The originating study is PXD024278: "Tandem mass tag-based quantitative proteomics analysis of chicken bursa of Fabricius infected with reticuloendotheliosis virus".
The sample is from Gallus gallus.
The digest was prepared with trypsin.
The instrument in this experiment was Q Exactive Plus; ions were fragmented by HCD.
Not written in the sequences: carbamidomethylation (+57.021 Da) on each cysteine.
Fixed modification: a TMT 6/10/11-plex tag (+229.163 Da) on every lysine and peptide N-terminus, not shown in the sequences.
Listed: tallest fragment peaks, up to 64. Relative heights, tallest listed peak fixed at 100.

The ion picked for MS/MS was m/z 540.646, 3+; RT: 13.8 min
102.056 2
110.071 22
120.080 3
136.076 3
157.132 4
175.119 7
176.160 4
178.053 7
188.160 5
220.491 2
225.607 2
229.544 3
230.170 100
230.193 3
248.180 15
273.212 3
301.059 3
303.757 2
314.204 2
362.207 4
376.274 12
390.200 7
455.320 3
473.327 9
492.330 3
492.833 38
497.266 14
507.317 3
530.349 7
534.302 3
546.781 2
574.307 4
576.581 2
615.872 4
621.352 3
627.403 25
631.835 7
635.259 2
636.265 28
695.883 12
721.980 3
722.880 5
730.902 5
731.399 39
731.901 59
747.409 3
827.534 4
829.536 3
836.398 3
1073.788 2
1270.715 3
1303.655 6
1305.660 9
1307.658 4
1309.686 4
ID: CMDKPGPK (0.99)
Backbone bonds with an ion: 6 of 7 | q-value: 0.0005 | Residues whose order the peaks leave open: M2-D3
Peak labels:
102.056 2 unknown
110.071 22 unknown
120.080 3 unknown
136.076 3 unknown
157.132 4 unknown
175.119 7 unknown
176.160 4 unknown
178.053 7 unknown
188.160 5 unknown
220.491 2 unknown
225.607 2 unknown
229.544 3 unknown
230.170 100 tag ion
230.193 3 unknown
248.180 15 unknown
273.212 3 unknown
301.059 3 unknown
303.757 2 unknown
314.204 2 y4++
362.207 4 a1
376.274 12 y1
390.200 7 b1
455.320 3 y2-H2O
473.327 9 y2
492.330 3 unknown
492.833 38 y5++
497.266 14 b4++
507.317 3 unknown
530.349 7 y3
534.302 3 unknown
546.781 2 unknown
574.307 4 b6++
576.581 2 unknown
615.872 4 y7++
621.352 3 unknown
627.403 25 y4
631.835 7 unknown
635.259 2 unknown
636.265 28 b3
695.883 12 unknown
721.980 3 unknown
722.880 5 unknown
730.902 5 unknown
731.399 39 unknown
731.901 59 unknown
747.409 3 unknown
827.534 4 unknown
829.536 3 unknown
836.398 3 unknown
1073.788 2 unknown
1270.715 3 unknown
1303.655 6 unknown
1305.660 9 unknown
1307.658 4 unknown
1309.686 4 unknown